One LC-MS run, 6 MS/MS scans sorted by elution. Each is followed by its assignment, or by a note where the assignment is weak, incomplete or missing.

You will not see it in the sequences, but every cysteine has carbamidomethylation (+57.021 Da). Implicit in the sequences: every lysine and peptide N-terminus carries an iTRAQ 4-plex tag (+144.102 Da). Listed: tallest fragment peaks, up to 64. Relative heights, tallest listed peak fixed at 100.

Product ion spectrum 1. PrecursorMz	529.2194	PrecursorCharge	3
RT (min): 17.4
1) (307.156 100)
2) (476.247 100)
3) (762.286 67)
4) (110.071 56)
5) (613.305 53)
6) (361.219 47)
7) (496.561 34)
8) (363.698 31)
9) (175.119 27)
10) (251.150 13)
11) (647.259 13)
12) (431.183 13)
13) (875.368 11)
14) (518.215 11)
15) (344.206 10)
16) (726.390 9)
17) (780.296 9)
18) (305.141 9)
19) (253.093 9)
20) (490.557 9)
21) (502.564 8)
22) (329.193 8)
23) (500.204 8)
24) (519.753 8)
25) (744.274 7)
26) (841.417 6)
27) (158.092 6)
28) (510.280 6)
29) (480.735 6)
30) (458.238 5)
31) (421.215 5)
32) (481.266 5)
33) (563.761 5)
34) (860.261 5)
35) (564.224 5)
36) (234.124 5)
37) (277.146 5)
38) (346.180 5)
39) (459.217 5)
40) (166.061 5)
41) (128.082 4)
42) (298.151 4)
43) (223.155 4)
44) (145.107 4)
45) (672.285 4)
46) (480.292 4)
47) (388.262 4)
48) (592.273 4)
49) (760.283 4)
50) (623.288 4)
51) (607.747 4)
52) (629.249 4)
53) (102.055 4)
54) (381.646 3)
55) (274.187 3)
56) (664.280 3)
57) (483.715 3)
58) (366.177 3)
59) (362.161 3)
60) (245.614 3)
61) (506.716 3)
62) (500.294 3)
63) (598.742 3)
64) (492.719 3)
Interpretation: CGS(ph)SEDLHDSVR
Posterior probability: 0.85
Other contenders: CGSS(ph)EDLHDSVR 0.15
The fragments leave the site open.
Fragment matches, taking the likeliest candidate:
175.119 y(1)
274.187 y(2)
361.219 y(3)
476.247 y(4)
613.305 y(5)
307.156 y(5)(2+)
726.390 y(6)
363.698 y(6)(2+)
841.417 y(7)
421.215 y(7)(2+)
305.141 b(1)
362.161 b(2)
860.261 b(6)
158.092 y(1)-NH3
458.238 y(4)-H2O
459.217 y(4)-NH3
298.151 y(5)-H2O(2+)
563.761 y(10)-H3PO4(2+)
592.273 y(11)-H3PO4(2+)
431.183 b(3)-H3PO4
518.215 b(4)-H3PO4
647.259 b(5)-H3PO4
762.286 b(6)-H3PO4
875.368 b(7)-H3PO4
506.716 b(8)-H3PO4(2+)
607.747 b(10)-H3PO4(2+)
277.146 a(1)
496.561 precursor-H3PO4(3+)
223.155 int. LH-CO
251.150 int. LH
253.093 int. HD
366.177 int. DLH
102.055 imm(E)
110.071 imm(H)
145.107 cleaved tag

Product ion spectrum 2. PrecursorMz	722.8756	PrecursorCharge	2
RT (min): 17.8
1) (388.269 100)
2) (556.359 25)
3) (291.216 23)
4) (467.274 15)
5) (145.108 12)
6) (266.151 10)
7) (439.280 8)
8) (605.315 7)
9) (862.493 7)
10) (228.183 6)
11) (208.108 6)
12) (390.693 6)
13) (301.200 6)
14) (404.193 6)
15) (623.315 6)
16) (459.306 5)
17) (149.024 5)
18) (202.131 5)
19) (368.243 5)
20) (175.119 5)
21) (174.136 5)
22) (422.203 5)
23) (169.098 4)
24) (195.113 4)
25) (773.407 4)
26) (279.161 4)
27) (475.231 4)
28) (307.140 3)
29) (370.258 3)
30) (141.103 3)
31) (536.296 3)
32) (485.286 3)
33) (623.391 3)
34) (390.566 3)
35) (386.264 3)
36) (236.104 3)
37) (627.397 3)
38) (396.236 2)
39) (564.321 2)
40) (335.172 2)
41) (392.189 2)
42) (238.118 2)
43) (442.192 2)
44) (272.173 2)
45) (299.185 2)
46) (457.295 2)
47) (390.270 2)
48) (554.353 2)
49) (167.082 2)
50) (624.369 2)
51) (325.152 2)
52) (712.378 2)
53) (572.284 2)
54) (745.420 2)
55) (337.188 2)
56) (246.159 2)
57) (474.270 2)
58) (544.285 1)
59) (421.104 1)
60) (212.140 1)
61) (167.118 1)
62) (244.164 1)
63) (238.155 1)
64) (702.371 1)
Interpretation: GPPASS(ph)PAPAPK
Posterior probability: 0.70
Other contenders: GPPAS(ph)SPAPAPK 0.25
The fragments leave the site open.
Fragment matches, taking the likeliest candidate:
291.216 y(1)
388.269 y(2)
459.306 y(3)
556.359 y(4)
627.397 y(5)
202.131 b(1)
299.185 b(2)
396.236 b(3)
467.274 b(4)
370.258 y(2)-H2O
536.296 b(5)-H2O
174.136 a(1)
368.243 a(3)
439.280 a(4)
141.103 int. PA-CO
167.118 int. PP-CO
169.098 int. PA
195.113 int. PP
266.151 int. PPA
337.188 int. PAPA
145.108 cleaved tag

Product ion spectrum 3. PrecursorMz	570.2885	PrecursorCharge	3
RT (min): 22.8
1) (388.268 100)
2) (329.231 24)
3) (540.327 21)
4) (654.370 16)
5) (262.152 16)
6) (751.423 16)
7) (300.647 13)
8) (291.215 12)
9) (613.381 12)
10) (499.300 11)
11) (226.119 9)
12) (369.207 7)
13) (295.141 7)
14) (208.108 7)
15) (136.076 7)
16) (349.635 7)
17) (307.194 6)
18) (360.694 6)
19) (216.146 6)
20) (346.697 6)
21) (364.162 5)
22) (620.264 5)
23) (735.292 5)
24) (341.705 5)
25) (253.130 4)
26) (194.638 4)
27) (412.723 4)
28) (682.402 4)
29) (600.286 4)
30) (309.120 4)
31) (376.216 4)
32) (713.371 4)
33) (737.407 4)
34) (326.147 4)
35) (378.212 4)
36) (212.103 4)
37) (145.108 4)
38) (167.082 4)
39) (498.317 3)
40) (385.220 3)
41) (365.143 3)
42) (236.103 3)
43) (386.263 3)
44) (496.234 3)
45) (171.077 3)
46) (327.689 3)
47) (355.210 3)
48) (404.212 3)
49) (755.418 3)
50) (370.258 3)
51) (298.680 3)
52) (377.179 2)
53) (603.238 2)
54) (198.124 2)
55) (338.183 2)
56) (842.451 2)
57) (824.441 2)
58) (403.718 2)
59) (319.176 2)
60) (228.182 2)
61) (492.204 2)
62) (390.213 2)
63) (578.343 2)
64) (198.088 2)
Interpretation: ALPNNTSSS(ph)PQPK
Posterior probability: 0.95
Fragment matches:
291.215 y(1)
388.268 y(2)
194.638 y(2)(2+)
613.381 y(4)
307.194 y(4)(2+)
216.146 b(1)
329.231 b(2)
540.327 b(4)
654.370 b(5)
755.418 b(6)
842.451 b(7)
370.258 y(2)-H2O
498.317 y(3)-H2O
499.300 y(3)-NH3
298.680 y(4)-NH3(2+)
682.402 y(5)-H3PO4
341.705 y(5)-H3PO4(2+)
385.220 y(6)-H3PO4(2+)
737.407 b(6)-H2O
824.441 b(7)-H2O
198.124 int. PQ-CO
212.103 int. PN
226.119 int. PQ
326.147 int. PNN
145.108 cleaved tag

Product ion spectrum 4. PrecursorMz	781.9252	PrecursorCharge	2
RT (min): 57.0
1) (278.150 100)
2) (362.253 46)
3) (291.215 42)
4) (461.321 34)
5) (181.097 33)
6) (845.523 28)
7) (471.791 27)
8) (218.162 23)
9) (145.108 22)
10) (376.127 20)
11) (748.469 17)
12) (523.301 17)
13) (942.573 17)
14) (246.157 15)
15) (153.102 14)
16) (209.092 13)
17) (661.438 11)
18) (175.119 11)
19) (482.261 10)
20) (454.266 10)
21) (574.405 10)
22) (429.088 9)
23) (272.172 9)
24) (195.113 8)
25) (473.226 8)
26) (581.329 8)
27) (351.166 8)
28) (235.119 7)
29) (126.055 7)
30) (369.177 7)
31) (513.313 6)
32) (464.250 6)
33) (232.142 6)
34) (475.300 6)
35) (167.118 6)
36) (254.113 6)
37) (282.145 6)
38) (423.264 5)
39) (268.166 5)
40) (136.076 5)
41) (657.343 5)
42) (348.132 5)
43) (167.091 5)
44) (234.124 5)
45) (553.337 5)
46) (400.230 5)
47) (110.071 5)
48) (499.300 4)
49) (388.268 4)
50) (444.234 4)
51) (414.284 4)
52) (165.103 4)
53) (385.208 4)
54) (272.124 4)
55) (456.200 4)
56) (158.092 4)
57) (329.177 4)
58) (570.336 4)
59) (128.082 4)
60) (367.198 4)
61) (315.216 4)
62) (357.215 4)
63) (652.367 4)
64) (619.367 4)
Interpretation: TPPT(ph)PPSSIVAK
Posterior probability: 0.98
Fragment matches:
291.215 y(1)
362.253 y(2)
461.321 y(3)
574.405 y(4)
661.438 y(5)
748.469 y(6)
845.523 y(7)
423.264 y(7)(2+)
942.573 y(8)
471.791 y(8)(2+)
246.157 b(1)
513.313 y(9)-H3PO4(2+)
523.301 b(4)-H3PO4
218.162 a(1)
315.216 a(2)
167.118 int. PP-CO
195.113 int. PP
254.113 int. PSS-H2O
272.124 int. PSS
282.145 int. PPS
369.177 int. PPSS
376.127 int. PPT(ph)
385.208 int. PSSI
482.261 int. PPSSI
581.329 int. PPSSIV
145.108 cleaved tag

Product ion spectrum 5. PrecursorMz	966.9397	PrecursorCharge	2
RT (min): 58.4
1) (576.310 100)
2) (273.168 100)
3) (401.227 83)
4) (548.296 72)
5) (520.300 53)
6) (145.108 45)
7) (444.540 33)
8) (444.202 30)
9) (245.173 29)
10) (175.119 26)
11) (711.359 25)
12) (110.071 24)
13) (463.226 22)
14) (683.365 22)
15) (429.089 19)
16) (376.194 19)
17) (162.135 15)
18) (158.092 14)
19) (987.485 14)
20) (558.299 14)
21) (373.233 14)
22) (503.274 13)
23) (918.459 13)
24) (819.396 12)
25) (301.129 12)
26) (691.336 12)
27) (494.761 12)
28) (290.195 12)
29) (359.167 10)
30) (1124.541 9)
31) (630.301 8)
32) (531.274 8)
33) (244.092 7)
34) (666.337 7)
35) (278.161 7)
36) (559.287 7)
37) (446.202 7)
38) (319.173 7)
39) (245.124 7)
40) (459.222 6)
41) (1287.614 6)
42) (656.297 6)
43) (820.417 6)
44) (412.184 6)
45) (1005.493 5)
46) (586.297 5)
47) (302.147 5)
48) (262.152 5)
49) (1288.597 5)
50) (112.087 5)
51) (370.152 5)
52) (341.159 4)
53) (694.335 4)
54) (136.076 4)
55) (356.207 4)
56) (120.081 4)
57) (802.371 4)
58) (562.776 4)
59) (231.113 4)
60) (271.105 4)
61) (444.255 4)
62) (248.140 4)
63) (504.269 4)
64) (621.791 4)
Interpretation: QQFYHS(ph)VQDLSGGSR
Posterior probability: 0.99
Fragment matches:
175.119 y(1)
262.152 y(2)
319.173 y(3)
376.194 y(4)
463.226 y(5)
576.310 y(6)
691.336 y(7)
819.396 y(8)
918.459 y(9)
273.168 b(1)
401.227 b(2)
548.296 b(3)
711.359 b(4)
158.092 y(1)-NH3
245.124 y(2)-NH3
302.147 y(3)-NH3
359.167 y(4)-NH3
446.202 y(5)-NH3
558.299 y(6)-H2O
559.287 y(6)-NH3
802.371 y(8)-NH3
987.485 y(10)-H3PO4
1124.541 y(11)-H3PO4
562.776 y(11)-H3PO4(2+)
1287.614 y(12)-H3PO4
531.274 b(3)-NH3
694.335 b(4)-NH3
630.301 b(9)-H3PO4(2+)
245.173 a(1)
373.233 a(2)
520.300 a(3)
683.365 a(4)
244.092 int. QD
301.129 int. YH
444.202 int. QDLS
110.071 imm(H)
112.087 imm(R-NH3)
120.081 imm(F)
136.076 imm(Y)
145.108 cleaved tag
1288.597 y(12)-H3PO4 M+1

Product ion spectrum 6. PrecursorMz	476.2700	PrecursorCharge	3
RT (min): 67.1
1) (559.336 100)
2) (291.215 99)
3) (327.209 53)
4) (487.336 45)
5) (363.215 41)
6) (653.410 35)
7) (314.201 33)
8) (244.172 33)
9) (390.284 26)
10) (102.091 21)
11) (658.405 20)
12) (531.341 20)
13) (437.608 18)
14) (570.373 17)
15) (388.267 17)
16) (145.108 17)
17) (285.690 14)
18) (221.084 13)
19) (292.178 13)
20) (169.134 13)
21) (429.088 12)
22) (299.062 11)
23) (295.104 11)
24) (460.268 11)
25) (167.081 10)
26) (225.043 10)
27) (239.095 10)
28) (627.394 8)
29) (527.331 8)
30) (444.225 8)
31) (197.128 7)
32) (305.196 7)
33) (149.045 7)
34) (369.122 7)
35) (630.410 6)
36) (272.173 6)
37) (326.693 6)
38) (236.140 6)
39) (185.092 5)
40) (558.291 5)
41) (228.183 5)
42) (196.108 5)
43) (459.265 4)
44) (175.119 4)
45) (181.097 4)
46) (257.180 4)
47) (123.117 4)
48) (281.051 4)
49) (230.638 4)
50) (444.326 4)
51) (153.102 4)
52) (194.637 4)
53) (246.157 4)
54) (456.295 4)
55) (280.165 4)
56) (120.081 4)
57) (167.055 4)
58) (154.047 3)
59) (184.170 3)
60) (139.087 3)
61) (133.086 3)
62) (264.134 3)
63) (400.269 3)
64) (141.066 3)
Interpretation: FAPVVTT(ph)PVK
Posterior probability: 0.98
Fragment matches:
291.215 y(1)
390.284 y(2)
487.336 y(3)
244.172 y(3)(2+)
292.178 b(1)
363.215 b(2)
460.268 b(3)
559.336 b(4)
658.405 b(5)
570.373 y(4)-H3PO4
285.690 y(4)-H3PO4(2+)
531.341 a(4)
630.410 a(5)
169.134 int. PV-CO
197.128 int. PV
120.081 imm(F)
145.108 cleaved tag

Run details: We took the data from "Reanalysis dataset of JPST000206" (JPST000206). Biological source: Homo sapiens. Conditions of this sample: strain: HCT116; material: cells; extract: IMAC phosphopeptide enrichment; itraq mix: metastatic clone (116, 117) and non-metastatic parent clone (114, 115). The peptides result from digestion with trypsin. Acquisition was done on LTQ Orbitrap Velos.